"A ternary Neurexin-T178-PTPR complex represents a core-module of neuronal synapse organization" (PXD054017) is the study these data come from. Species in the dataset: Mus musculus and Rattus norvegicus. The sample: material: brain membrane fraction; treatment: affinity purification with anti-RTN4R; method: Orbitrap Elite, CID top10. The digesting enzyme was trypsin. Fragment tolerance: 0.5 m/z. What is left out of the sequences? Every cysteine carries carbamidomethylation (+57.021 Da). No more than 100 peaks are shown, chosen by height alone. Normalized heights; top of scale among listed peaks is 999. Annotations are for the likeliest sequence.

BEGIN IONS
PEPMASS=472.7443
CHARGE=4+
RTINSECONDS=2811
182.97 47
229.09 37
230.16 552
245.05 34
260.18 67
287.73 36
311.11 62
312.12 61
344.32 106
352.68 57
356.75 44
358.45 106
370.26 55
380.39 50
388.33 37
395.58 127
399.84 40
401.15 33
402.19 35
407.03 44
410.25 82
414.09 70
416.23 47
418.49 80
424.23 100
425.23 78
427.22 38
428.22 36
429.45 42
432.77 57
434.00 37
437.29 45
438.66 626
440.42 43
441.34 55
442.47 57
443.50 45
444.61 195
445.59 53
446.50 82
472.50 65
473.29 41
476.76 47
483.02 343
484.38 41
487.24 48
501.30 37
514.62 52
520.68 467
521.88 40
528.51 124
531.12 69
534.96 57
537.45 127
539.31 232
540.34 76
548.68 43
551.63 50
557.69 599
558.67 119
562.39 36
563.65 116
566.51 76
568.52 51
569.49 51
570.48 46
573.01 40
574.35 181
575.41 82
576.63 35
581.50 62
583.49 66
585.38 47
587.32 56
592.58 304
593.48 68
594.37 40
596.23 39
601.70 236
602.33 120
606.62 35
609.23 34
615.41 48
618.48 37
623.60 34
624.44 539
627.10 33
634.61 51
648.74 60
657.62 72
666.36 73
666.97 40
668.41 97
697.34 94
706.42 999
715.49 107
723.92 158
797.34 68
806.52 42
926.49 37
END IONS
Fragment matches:
y4++	230.16
y2	260.18
y6++	344.32
y3	388.33
b4-H2O	424.23
y11+++	444.61
y12+++	483.02
y13+++	520.68
y9++	537.45
b5-H2O	539.31
b5-H2O iso1	540.34
y14+++	563.65
y5	574.35
y5 iso1	575.41
y10++	602.33
b6-H2O	668.41
b12-H2O++	706.42
b12++	715.49
y12++	723.92
ID: QAELDEEEKEIDAKLK
Assignment confidence: 99%
Mods: none
Precursor mass error: +0.4 ppm
Intensity explained: 39%
Backbone bonds with an ion: 11 of 15
Order not fixed by the main ion series: Q1-A2, E8-E10, L15-K16